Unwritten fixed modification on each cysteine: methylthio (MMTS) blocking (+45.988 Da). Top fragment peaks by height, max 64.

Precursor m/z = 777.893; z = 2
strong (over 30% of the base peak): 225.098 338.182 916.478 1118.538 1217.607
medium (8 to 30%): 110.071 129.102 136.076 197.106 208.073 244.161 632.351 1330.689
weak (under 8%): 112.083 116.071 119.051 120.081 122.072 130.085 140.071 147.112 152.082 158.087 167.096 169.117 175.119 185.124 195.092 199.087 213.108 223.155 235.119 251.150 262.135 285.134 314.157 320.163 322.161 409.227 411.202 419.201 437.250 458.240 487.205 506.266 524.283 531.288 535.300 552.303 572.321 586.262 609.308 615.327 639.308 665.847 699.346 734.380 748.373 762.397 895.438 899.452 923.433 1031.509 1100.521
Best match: SHIVSDHFPVNFR
How sure: firm, 99%
Formula: C71H103N21O19 | Monoisotopic mass: 1553.7739 Da | Matched intensity: 75% | Order taken from the database: H7-F8, V10-F12
Peak labels:
110.071 immonium H
120.081 immonium F
175.119 y1
197.106 a2
223.155 int(HI-CO)
225.098 b2
251.150 int(HI)
285.134 int(HF)
338.182 b3
419.201 y3-NH3
437.250 b4
458.240 int(FPVN)
524.283 b5
535.300 y4
609.308 y10^2+
615.327 y5-NH3
632.351 y5
639.308 b6
665.847 y11^2+
734.380 y12^2+
762.397 y6-NH3
895.438 a8
899.452 y7-NH3
916.478 y7
923.433 b8
1031.509 y8
1100.521 y9-H2O
1118.538 y9
1217.607 y10
1330.689 y11

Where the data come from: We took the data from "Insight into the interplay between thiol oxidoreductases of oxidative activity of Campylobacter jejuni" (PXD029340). Organism(s): Campylobacter jejuni subsp. jejuni 81116. Conditions of this sample: strain: 81116; genome: CP000814; material: cells; extract: periplasmic proteins (osmotic shock, TCA precipitation); medium: BHI with 5% fetal bovine serum; time: 16-18 h; setting: microaerobic, 37 °C. The enzyme used for digestion was trypsin. Instrument = Q Exactive.